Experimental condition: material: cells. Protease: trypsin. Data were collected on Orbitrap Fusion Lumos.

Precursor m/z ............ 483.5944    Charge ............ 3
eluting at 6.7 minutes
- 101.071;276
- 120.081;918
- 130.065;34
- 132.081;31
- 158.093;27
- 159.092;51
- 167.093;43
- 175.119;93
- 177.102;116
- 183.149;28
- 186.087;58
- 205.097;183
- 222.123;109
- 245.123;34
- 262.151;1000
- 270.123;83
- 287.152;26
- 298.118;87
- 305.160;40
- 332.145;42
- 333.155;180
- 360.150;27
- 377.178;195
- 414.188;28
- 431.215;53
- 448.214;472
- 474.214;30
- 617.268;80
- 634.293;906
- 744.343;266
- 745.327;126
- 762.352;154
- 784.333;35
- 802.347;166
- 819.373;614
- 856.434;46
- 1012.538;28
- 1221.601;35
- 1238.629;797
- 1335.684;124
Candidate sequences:
  IPPERPEMLPNR: highly likely
Modifications: none
Theoretical neutral mass: 1447.7606 Da
Error: +0.6 ppm
Intensity explained: 15%
Precursor neutral mass: 1447.761 Da
Peak annotations: y1 at 175.119, y7 at 856.434, y8 at 1012.538, y10 at 1238.629, y11 at 1335.684, y1-NH3 at 158.093, y10-NH3 at 1221.601, a2 at 183.149
Probably mixed in: FGQWADSR [z=2] - b2 at 205.097, y2 at 262.151, b3 at 333.155, y3 at 377.178, y4 at 448.214, y5 at 634.293, y6 at 762.352, y7 at 819.373